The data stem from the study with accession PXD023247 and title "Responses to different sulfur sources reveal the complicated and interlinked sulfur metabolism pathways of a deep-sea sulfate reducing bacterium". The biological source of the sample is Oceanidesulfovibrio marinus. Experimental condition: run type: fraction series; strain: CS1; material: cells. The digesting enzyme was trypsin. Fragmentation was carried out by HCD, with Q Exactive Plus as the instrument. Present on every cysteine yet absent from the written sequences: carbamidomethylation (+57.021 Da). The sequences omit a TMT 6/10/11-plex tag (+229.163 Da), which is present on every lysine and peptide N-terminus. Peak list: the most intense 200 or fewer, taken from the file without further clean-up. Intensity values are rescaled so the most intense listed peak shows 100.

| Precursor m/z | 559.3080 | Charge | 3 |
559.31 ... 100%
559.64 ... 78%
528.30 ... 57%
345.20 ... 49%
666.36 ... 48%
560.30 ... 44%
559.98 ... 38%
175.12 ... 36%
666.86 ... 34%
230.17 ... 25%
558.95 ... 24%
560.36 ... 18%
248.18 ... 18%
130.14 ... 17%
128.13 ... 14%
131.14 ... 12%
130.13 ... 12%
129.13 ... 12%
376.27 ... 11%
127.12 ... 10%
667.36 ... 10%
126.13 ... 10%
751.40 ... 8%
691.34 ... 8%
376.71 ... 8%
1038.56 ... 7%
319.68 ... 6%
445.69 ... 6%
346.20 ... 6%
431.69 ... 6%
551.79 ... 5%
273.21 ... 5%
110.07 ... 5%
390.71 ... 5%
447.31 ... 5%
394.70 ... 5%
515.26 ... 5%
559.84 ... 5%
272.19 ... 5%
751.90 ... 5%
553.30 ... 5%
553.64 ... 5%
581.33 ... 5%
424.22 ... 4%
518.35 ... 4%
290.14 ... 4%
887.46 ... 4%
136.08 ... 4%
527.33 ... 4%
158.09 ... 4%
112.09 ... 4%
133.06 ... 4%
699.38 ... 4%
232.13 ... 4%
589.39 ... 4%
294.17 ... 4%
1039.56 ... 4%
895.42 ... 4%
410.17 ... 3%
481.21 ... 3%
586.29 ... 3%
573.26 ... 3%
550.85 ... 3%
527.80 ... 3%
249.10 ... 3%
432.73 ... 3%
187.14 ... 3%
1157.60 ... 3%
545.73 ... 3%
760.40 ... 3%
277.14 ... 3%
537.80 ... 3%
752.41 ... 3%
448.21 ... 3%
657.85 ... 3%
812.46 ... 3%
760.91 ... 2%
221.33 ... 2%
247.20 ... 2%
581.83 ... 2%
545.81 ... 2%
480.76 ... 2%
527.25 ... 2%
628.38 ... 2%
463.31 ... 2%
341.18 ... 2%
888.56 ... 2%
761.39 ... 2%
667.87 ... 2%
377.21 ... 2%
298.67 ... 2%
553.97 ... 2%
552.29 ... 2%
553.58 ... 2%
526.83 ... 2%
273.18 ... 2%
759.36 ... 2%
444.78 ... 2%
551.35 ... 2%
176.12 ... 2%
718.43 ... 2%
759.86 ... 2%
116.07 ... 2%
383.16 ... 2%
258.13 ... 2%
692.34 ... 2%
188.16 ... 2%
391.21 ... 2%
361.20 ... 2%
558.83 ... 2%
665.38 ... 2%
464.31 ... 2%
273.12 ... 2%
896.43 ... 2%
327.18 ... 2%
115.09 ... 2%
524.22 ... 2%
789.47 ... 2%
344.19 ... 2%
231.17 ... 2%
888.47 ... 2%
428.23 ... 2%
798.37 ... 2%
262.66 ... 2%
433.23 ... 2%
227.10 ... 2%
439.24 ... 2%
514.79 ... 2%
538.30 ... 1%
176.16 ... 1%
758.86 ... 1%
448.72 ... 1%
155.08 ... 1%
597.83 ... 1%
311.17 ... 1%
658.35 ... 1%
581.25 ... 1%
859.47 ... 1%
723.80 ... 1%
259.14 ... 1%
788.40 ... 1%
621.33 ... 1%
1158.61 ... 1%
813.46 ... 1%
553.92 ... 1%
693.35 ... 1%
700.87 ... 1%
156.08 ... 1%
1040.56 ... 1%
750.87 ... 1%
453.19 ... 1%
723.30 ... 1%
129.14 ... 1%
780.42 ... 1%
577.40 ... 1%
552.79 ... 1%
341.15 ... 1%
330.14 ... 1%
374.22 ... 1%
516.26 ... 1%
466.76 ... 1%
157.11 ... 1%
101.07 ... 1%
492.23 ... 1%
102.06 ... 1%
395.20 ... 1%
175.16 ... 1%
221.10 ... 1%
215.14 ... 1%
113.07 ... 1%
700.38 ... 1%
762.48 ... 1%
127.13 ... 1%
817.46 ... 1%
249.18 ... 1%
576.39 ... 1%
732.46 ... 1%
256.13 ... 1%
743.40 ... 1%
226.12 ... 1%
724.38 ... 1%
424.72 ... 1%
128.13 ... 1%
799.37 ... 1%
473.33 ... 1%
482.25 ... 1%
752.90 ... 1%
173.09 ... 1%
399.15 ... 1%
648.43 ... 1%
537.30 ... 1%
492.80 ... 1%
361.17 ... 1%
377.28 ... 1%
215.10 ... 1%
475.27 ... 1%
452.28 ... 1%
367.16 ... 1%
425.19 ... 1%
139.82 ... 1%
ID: N[+0.9840]HRPEILAPAGDR
Estimated confidence: confident
Chemical formula: C69[13C]4H119N22[15N]O22 | Calculated mass: 1674.9005 Da | Precursor mass error: +1.0 ppm | Matched intensity: 63% | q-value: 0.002 | Neutral mass: 1674.902 Da | Order not fixed by the main ion series: P4-E5, P9-A10
Fragment ions:
  559.31 p(3+)
  559.64 p(3+) 13C
  345.20 b1
  666.36 y12(2+)
  560.30 p(3+) 13C3
  559.98 p(3+) 13C2
  175.12 y1
  666.86 y12(2+) 13C
  230.17 whole tag
  130.14 reporter ion
  128.13 reporter ion
  131.14 reporter ion
  130.13 reporter ion
  129.13 reporter ion
  127.12 reporter ion
  667.36 y12(2+) 13C2
  126.13 reporter ion
  751.40 b12(2+)
  1038.56 y10
  319.68 b3(2+)
  346.20 b1 13C
  110.07 imm H
  515.26 y5
  751.90 b12(2+) 13C
  553.30 p-H2O(3+)
  553.64 p-H2O(3+) 13C
  581.33 b8(2+)
  424.22 b5-NH3(2+)
  290.14 y2
  158.09 y1-NH3
  112.09 imm R-NH3
  699.38 y7
  294.17 internal HR
  1039.56 y10 13C
  586.29 y6
  432.73 b5(2+)
  752.41 b12(2+) 13C2
  657.85 y12-NH3(2+)
  812.46 y8
  581.83 b8(2+) 13C
  545.81 b7(2+)
  480.76 b6-NH3(2+)
  667.87 y12(2+) 13C3
  553.97 p-H2O(3+) 13C2
  176.12 y1 13C
  258.13 y5(2+)
  665.38 b10(2+)
  273.12 y2-NH3
  231.17 whole tag 13C
  433.23 b5(2+) 13C
  227.10 internal PE
  597.83 y11(2+)
  311.17 b3-NH3(2+)
  658.35 y12-NH3(2+) 13C
  621.33 b3-NH3
  813.46 y8 13C
  1040.56 y10 13C2
  129.14 reporter ion
  341.15 internal PAGD
  330.14 y3-NH3
  516.26 y5 13C
  157.11 y1-H2O
  102.06 imm E
  700.38 y7 13C
  127.13 reporter ion
  226.12 internal PAG
  424.72 b5-NH3(2+) 13C
  128.13 reporter ion
  482.25 b2
  537.30 b7-NH3(2+)